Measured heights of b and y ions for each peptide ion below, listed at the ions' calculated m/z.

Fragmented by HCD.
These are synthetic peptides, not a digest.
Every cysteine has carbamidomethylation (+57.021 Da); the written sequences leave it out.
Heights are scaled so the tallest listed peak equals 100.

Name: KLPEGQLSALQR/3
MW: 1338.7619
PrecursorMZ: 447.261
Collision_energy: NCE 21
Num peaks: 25
175.12 4 y1
208.63 4 y3 2+
242.19 11 b2
244.15 3 y4 2+
287.67 13 y5 2+
303.18 15 y2
327.18 17 b6 2+
339.24 1 b3
344.21 9 y6 2+
383.73 10 b7 2+
416.26 40 y3
427.24 12 b8 2+
462.76 3 b9 2+
468.28 5 b4
487.30 52 y4
525.30 6 b5
549.80 15 y10 2+
574.33 100 y5
606.34 1 y11 2+
653.36 58 b6
687.41 31 y6
766.45 14 b7
853.48 4 b8
872.49 1 y8
924.51 4 b9

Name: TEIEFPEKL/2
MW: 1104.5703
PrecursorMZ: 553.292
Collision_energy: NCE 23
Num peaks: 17
132.10 5 y1
231.10 85 b2
260.20 8 y2
344.18 17 b3
389.24 1 y3
438.25 12 y7 2+
473.22 14 b4
486.29 36 y4
487.75 2 b8 2+
502.77 1 y8 2+
620.29 10 b5
633.36 33 y5
762.40 44 y6
846.39 5 b7
875.49 100 y7
974.48 4 b8
1004.53 3 y8

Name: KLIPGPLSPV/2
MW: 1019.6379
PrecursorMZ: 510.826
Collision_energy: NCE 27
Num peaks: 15
118.09 1 y1
215.14 100 y2
242.19 2 b2
302.17 14 y3
303.70 2 b6 2+
355.27 52 b3
403.76 2 b8 2+
509.34 4 b5
512.31 3 y5
569.33 2 y6
606.40 1 b6
666.38 68 y7
719.48 17 b7
779.47 3 y8
806.51 75 b8